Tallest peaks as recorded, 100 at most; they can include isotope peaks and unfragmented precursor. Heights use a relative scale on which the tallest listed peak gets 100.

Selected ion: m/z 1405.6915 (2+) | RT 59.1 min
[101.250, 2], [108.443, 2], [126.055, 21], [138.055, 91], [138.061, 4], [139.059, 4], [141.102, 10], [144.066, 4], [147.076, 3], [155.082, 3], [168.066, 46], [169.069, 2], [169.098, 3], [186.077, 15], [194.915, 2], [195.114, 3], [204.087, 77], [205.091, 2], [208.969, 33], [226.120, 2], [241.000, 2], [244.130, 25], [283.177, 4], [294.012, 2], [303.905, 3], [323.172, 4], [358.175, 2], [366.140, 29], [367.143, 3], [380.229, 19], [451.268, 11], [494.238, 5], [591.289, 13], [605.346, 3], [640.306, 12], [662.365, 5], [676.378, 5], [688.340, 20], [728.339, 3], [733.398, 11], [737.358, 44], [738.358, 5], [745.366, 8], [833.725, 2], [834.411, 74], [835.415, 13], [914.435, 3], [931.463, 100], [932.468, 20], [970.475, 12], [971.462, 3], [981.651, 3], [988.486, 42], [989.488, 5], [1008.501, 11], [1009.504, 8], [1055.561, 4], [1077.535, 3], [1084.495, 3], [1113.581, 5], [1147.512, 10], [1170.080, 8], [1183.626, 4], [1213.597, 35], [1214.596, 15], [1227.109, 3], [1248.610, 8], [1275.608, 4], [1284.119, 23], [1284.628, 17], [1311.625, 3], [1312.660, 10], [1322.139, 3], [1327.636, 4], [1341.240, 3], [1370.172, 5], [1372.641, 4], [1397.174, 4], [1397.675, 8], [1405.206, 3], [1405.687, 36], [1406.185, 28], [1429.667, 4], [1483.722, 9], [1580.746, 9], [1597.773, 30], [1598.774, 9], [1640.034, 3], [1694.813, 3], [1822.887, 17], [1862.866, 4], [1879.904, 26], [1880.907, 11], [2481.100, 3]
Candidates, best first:
- APPGKPQGPPQQEGNNPQGPPPPAGGNPQ, probability 99%
Chemical formula: C121H184N38O40 | Matched intensity: 61% | Order not shown by the fragments: P3-G4, P6-Q7, P9-Q11, G14-N15, P23-A24
Peak annotations:
141.102,a2
147.076,y1
155.082,internal-PG
169.098,b2
195.114,internal-PP
226.120,y2-H2O
244.130,y2
283.177,internal-PGK
323.172,b4
358.175,y3
380.229,internal-PPGK
451.268,b5
494.238,internal-PPAGGN
640.306,y7
676.378,b7
733.398,b8
737.358,y8
738.358,y8+i
834.411,y9
835.415,y9+i
914.435,y10-NH3
931.463,y10
932.468,y10+i
971.462,y11-NH3
988.486,y11
989.488,y11+i
1055.561,b11
1077.535,b22-NH3^2
1170.080,b24^2
1183.626,b12
1213.597,y13
1214.596,y13+i
1227.109,b26^2
1275.608,b27-NH3^2
1284.119,b27^2
1284.628,b27^2+i
1312.660,b13
1327.636,y14
1370.172,y28^2
1397.174,precursor-NH3^2
1397.675,precursor-NH3^2+i
1405.687,precursor^2
1406.185,precursor^2+i
1483.722,b15
1580.746,b16-NH3
1597.773,b16
1598.774,b16+i
1694.813,b17
1822.887,b18
1862.866,b19-NH3
1879.904,b19
1880.907,b19+i

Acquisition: The biological material was derived from Homo sapiens. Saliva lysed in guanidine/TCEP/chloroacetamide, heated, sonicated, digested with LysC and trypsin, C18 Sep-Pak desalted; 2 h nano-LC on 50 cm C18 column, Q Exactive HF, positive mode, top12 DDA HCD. Conditions of this sample: material: stimulated saliva; extract: LysC and trypsin digest; method: nano-LC C18 reversed phase, Q Exactive HF, top12 DDA HCD. Frag. method: HCD.